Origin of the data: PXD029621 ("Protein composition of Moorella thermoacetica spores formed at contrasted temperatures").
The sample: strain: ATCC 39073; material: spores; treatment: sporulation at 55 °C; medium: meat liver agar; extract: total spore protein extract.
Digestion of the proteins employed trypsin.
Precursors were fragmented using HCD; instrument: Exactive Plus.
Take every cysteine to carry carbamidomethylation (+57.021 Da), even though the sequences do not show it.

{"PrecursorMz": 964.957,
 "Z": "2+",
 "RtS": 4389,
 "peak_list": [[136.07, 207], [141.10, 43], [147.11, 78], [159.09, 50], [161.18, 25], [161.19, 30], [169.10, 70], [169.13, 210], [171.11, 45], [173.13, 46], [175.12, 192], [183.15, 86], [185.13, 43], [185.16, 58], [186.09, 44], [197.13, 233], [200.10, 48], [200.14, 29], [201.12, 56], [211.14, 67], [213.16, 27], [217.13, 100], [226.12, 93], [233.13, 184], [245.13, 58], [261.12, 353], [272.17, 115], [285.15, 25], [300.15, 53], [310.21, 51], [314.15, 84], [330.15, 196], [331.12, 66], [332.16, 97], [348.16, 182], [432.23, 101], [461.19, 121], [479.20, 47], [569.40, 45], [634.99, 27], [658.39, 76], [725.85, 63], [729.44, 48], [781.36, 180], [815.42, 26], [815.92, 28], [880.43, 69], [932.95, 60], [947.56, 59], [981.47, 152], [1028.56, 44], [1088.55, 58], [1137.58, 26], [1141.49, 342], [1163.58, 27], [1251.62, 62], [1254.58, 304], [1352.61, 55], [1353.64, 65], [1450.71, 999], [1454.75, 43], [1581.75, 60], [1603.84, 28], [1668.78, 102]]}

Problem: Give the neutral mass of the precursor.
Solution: It is 1927.899 Da, since (m/z − 1.00728) × 2 gives that value.

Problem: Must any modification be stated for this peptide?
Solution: Yes; oxidation on M1.

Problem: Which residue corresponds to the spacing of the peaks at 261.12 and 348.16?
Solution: The gap equals 87.04 and corresponds to serine (S), which has a residue mass of 87.03.

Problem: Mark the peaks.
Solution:
Y immonium: 136.07
W immonium: 159.09
internal LS-CO: 173.13
y1: 175.12
internal VI-CO: 185.16
b2-CH4SO: 197.13
internal LS: 201.12
internal VI: 213.16
a2: 233.13
b2: 261.12
internal PVI: 310.21
internal LSM-H2O: 314.15
b3-H2O: 330.15
internal LSM: 332.16
b3: 348.16
y3: 432.23
b4-H2O: 461.19
b4: 479.20
y12++: 725.85
y6: 781.36
y7: 880.43
precursor-CH4SO++: 932.95
y8: 981.47
y9: 1141.49
y10: 1254.58
y11: 1353.64
y12: 1450.71
y13: 1581.75
y14: 1668.78

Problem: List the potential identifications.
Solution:
1. M(+15.99)LSMPVICTVGYEAWR | 99%

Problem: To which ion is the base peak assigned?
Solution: The peak at m/z 1450.71 is y12: the last 12 residues (PVICTVGYEAWR), charge 1+.

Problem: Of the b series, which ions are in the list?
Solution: b2, b3 and b4.

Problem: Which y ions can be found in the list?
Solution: y1, y3, y6, y7, y8, y9, y10, y11, y12, y13 and y14.

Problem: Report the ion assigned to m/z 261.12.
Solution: m/z 261.12 corresponds to b2, i.e. the first 2 residues (ML), charge 1+.